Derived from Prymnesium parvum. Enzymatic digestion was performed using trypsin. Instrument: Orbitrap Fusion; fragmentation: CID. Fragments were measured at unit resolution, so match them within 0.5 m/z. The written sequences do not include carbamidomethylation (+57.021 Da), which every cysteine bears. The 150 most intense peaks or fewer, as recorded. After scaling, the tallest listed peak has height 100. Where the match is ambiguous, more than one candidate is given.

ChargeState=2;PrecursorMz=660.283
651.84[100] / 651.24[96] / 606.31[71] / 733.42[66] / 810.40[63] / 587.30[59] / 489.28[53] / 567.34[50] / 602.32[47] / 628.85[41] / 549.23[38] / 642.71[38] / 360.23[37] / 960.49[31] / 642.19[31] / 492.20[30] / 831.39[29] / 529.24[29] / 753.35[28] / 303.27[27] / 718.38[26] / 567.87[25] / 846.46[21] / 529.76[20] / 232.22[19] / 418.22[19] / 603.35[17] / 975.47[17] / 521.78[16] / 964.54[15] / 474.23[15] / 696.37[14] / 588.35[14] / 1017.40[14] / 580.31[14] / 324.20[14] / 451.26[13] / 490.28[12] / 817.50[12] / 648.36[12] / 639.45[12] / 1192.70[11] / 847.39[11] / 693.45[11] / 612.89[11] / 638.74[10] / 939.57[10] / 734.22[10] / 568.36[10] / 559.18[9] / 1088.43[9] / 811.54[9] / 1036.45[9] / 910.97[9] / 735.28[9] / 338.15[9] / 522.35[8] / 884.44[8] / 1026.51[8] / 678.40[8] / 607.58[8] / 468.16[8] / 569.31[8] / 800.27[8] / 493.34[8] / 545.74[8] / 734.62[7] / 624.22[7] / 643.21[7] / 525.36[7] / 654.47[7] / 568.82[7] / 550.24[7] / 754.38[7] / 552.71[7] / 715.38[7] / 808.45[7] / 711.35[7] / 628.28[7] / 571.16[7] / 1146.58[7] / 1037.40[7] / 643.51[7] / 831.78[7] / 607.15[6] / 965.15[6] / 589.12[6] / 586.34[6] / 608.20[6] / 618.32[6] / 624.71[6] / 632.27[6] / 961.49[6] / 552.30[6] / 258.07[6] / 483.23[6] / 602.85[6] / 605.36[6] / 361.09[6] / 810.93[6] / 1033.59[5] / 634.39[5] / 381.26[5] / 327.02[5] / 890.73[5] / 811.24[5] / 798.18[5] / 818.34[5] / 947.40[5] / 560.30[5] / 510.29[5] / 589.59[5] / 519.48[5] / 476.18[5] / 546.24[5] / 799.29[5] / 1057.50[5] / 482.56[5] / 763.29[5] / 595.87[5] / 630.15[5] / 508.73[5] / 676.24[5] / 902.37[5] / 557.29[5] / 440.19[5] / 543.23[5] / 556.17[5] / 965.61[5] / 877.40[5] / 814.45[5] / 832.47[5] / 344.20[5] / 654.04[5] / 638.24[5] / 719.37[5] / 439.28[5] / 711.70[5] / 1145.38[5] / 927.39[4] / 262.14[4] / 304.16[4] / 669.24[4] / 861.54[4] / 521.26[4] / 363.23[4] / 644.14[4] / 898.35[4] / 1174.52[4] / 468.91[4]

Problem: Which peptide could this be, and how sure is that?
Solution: EGPPEGFGMDQR
Reliability: 0.99

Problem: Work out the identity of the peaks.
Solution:
* 303.27 = y2
* 363.23 = b4-H2O
* 381.26 = b4
* 418.22 = y3
* 492.20 = b5-H2O
* 493.34 = b5-H2O M+1
* 510.29 = b5
* 549.23 = y4
* 550.24 = y4 M+1
* 567.34 = b6 or y10++
* 606.31 = y5
* 607.15 = y5 M+1
* 651.24 = prec-H2O++
* 696.37 = b7-H2O
* 753.35 = y6
* 754.38 = y6 M+1
* 810.40 = y7
* 884.44 = b9-H2O
* 902.37 = b9
* 939.57 = y8
* 1017.40 = b10
* 1036.45 = y9
* 1037.40 = y9 M+1

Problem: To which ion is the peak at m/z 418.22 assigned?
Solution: The m/z 418.22 peak is y3, meaning the last 3 residues (DQR), charge 1+.